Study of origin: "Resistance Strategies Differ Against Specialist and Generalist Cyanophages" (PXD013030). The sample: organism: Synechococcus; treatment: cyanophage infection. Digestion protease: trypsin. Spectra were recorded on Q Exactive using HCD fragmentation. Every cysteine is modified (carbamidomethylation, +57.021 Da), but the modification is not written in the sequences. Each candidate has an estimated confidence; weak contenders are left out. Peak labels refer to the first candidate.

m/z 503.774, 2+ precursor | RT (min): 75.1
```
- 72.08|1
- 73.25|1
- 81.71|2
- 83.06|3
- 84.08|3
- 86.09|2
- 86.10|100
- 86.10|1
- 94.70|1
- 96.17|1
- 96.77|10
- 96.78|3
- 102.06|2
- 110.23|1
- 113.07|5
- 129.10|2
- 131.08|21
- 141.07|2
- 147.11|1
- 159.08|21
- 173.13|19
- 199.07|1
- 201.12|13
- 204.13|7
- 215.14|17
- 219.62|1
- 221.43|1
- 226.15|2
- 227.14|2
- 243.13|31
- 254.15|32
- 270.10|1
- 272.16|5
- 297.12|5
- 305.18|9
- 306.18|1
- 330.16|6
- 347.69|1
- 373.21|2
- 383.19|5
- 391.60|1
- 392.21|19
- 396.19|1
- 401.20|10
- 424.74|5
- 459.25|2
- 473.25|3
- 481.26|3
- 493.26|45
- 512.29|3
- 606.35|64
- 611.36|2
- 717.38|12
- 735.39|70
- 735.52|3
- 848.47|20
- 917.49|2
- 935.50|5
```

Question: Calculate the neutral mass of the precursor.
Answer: 1005.533 Da, where the mass equals 2 times (m/z − 1.00728).

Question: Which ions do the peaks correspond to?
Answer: [(147.11, "y1 +K"), (204.13, "y2 +G"), (305.18, "y3 +T"), (392.21, "y4 +S"), (493.26, "y5 +T"), (606.35, "y6 +I"), (735.39, "y7 +E"), (848.47, "y8 +L"), (424.74, "y8^2"), (935.50, "y9 +S"), (159.08, "b2 +AS"), (272.16, "b3 +L"), (401.20, "b4 +E"), (129.10, "y1-H2O"), (717.38, "y7-H2O"), (917.49, "y9-H2O"), (459.25, "y9-H2O^2"), (141.07, "b2-H2O"), (254.15, "b3-H2O"), (383.19, "b4-H2O"), (131.08, "a2"), (373.21, "a4"), (173.13, "int SL-CO"), (201.12, "int SL"), (215.14, "int IT"), (243.13, "int LE"), (330.16, "int SLE"), (84.08, "immonium K-NH3"), (86.10, "immonium L/I"), (102.06, "immonium E")]

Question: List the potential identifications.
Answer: {"ASLEITSTGK": "99%"}

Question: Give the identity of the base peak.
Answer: That peak, m/z 86.10, is immonium L/I: the immonium ion of leucine or isoleucine.

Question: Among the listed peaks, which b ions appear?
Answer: b2, b3 and b4.